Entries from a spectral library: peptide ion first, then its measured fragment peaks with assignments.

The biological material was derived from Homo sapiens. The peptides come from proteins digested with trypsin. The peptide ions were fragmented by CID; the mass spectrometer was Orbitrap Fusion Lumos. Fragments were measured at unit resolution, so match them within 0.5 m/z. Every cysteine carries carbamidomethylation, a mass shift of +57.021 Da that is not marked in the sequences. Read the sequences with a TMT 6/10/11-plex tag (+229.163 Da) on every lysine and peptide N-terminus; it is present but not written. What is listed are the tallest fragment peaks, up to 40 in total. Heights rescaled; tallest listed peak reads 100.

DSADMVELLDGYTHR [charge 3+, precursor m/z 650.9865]
x=288.23 y=15
x=317.30 y=18 <y_5^2+ or a_1>
x=376.28 y=21
x=413.25 y=19 <y_3>
x=424.87 y=42 <b_6^2+>
x=475.28 y=21 <a_3>
x=489.46 y=58 <b_7^2+>
x=506.52 y=21
x=545.96 y=36 <b_8^2+>
x=556.40 y=14
x=576.36 y=16 <y_4>
x=612.48 y=15
x=618.39 y=35 <b_4>
x=619.38 y=13 <b_4 13C>
x=628.25 y=12
x=630.41 y=15
x=633.28 y=48 <y_5>
x=634.30 y=32
x=635.42 y=12
x=639.40 y=38
x=642.31 y=13
x=730.82 y=34
x=748.35 y=75 <y_6>
x=749.31 y=100 <b_5>
x=750.32 y=37 <b_5 13C>
x=789.37 y=19
x=832.91 y=45
x=848.42 y=20 <b_6>
x=849.27 y=16
x=861.41 y=38 <y_7>
x=862.43 y=32
x=889.44 y=10
x=894.11 y=59
x=959.45 y=17 <b_7-H2O>
x=974.51 y=16 <y_8>
x=977.44 y=43 <b_7>
x=978.45 y=46
x=1090.46 y=14 <b_8>
x=1091.50 y=13
x=1319.57 y=11
Match confidence: 0.99

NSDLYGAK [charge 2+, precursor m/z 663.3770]
x=230.14 y=11
x=344.22 y=8 <b_1>
x=376.27 y=16 <y_1>
x=431.20 y=7 <b_2>
x=447.31 y=8 <y_2>
x=449.21 y=4
x=504.30 y=28 <y_3>
x=545.58 y=5
x=546.25 y=100 <b_3>
x=585.97 y=3
x=599.38 y=4
x=620.39 y=3
x=630.35 y=8
x=631.26 y=20 <a_4>
x=641.07 y=3
x=642.04 y=7
x=645.33 y=3
x=646.20 y=4
x=651.49 y=4
x=654.59 y=43 <precursor-H2O^2+>
x=667.34 y=4 <y_4>
x=779.76 y=3
x=780.45 y=71 <y_5>
x=781.45 y=3 <y_5 13C>
x=794.38 y=3 <a_5>
x=822.39 y=19 <b_5>
x=877.41 y=3 <y_6-H2O>
x=879.39 y=8 <b_6>
x=895.48 y=10 <y_6>
x=950.45 y=14 <b_7>
x=968.43 y=7
x=982.44 y=16 <y_7>
x=1096.53 y=13
x=1150.59 y=4
x=1153.56 y=3
x=1167.58 y=23
x=1168.58 y=27
x=1169.59 y=10
x=1170.57 y=14
x=1171.54 y=18
Match confidence: 0.99

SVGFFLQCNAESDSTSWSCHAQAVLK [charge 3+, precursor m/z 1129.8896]
x=376.21 y=36 <y_1>
x=489.35 y=63 <y_2>
x=588.42 y=38 <y_3>
x=620.38 y=40 <b_4>
x=621.96 y=28 <y_9^2+>
x=659.44 y=54 <y_4>
x=767.40 y=44 <b_5>
x=787.53 y=50 <y_5>
x=788.44 y=29 <y_5 13C>
x=852.72 y=99 <y_13^2+>
x=858.55 y=68 <y_6>
x=859.58 y=32 <y_6 13C>
x=880.46 y=48 <b_6>
x=881.50 y=27 <b_6 13C>
x=953.78 y=42 <y_15^2+>
x=995.57 y=39 <y_7>
x=1008.54 y=54 <b_7>
x=1009.53 y=30 <b_7 13C>
x=1155.65 y=25 <y_8>
x=1242.71 y=65 <y_9>
x=1243.70 y=44 <y_9 13C>
x=1246.19 y=33
x=1265.78 y=55 <b_20^2+>
x=1282.61 y=30 <b_9>
x=1301.37 y=82 <b_21^2+>
x=1311.64 y=36
x=1353.61 y=32 <b_10>
x=1365.55 y=98 <b_22^2+>
x=1401.08 y=73 <b_23^2+>
x=1428.72 y=26 <y_10>
x=1450.52 y=86 <b_24^2+>
x=1482.66 y=46 <b_11>
x=1483.69 y=44 <b_11 13C>
x=1487.14 y=32 <y_24^2+>
x=1507.14 y=100 <b_25^2+>
x=1515.80 y=30 <y_11>
x=1615.92 y=36
x=1616.99 y=35
x=1684.71 y=71 <b_13>
x=1685.71 y=74 <b_13 13C>
Match confidence: 0.99